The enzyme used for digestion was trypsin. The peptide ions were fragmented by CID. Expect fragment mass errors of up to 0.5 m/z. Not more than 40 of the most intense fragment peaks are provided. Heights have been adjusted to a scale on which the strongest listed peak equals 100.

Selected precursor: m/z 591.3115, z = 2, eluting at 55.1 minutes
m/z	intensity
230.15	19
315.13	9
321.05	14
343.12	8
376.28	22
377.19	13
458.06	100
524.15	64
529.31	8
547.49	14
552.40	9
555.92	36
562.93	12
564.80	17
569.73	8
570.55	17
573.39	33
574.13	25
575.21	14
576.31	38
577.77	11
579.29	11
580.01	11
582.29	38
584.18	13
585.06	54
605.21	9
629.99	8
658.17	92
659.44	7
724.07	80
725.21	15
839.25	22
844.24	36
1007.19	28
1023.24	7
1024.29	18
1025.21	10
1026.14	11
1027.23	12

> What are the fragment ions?
524.15 is y3, 724.07 is y5, 839.25 is y6, 343.12 is b1, 458.06 is b2, 529.31 is b3, 658.17 is b4, 844.24 is b5, 1007.19 is b6, 321.05 is y2-NH3, 315.13 is a1, 582.29 is precursor-H2O++, 725.21 is y5 isotope

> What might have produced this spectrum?
1. [+229.1629]-IDAEWYR: 0.98

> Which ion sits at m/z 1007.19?
Identity of m/z 1007.19: b6 - the first 6 residues (IDAEWY), charge 1+.

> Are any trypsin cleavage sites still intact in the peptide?
No site was missed.

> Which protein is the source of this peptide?
SH3 domain-containing protein 19 (Sh3d19, Q91X43), residues 527 to 533.

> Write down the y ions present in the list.
y3, y5 and y6.